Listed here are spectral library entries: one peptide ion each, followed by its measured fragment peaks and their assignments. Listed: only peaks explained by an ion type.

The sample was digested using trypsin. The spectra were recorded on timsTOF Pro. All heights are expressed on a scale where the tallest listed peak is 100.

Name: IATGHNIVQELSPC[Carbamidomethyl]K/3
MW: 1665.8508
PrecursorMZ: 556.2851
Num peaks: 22
297.651 14 b6^2
386.183 12 y3-H2O
394.712 11 b8-H2O^2
404.192 100 y3
410.174 13 int TGHN
491.220 64 y4
566.296 16 a6
594.290 37 b6
604.301 65 y5
662.829 11 y11^2
707.376 59 b7
715.337 27 y6-H2O
733.346 40 y6
777.390 11 y14^2
789.432 11 b8-NH3
806.437 13 b8
844.383 15 y7-NH3
861.402 56 y7
934.496 11 b9
960.463 14 y8
1063.551 14 b10
1064.551 18 b10 iso1
How sure: confident, 99%

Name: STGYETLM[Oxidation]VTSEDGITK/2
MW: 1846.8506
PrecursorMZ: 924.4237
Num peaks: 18
409.169 16 b4
533.287 30 y5
538.202 39 b5
621.248 11 b6-H2O
639.262 17 b6
662.345 11 y6
734.330 34 b7-H2O
749.355 16 y7
752.337 22 b7
830.391 30 y15^2
850.407 88 y8
915.418 12 precursor-H2O^2
915.928 38 precursor-NH3^2
949.470 27 y9
998.458 21 b9
1096.509 100 y10
1099.479 30 b10
1209.600 28 y11
How sure: confident, 99%

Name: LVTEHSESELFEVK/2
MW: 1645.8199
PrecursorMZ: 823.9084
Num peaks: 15
580.298 32 b5
602.792 53 y10^2
603.288 57 y10^2 iso1
636.794 26 b11^2
667.326 27 y11^2
717.835 70 y12^2
718.338 100 y12^2 iso1
764.409 25 y6
814.921 21 precursor-H2O^2
815.404 34 precursor-NH3^2
1012.449 46 b9
1067.530 31 y9
1125.521 19 b10
1204.583 19 y10
1205.580 21 y10 iso1
How sure: confident, 99%

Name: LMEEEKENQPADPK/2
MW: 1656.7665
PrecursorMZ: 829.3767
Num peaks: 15
244.161 98 y2
245.132 20 b2
502.215 17 b8^2
527.273 34 y5
707.319 18 y12^2
707.811 17 b12^2
769.372 35 y7
820.372 16 precursor-H2O^2
820.871 100 precursor-NH3^2
1003.438 19 b8
1026.504 26 y9
1131.494 40 b9
1132.491 44 b9 iso1
1299.574 12 b11
1414.606 27 b12
How sure: confident, 99%

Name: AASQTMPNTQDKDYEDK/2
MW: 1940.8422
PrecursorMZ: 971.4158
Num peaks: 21
317.142 56 int SQT
358.166 31 b4
441.208 100 b5-H2O
442.187 53 b5-NH3
537.215 19 y4-NH3
554.238 53 y4
572.247 71 b6-H2O
573.226 23 b6-NH3
590.250 31 b6
651.262 20 y5-H2O
669.264 47 y5
687.302 21 b7
780.346 20 y6-NH3
797.367 19 y6
900.384 23 y15^2
902.405 21 b9
962.431 24 precursor-H2O^2
962.892 35 precursor-NH3^2
1040.443 20 y8
1273.563 19 b12
1352.602 53 y11
How sure: confident, 99%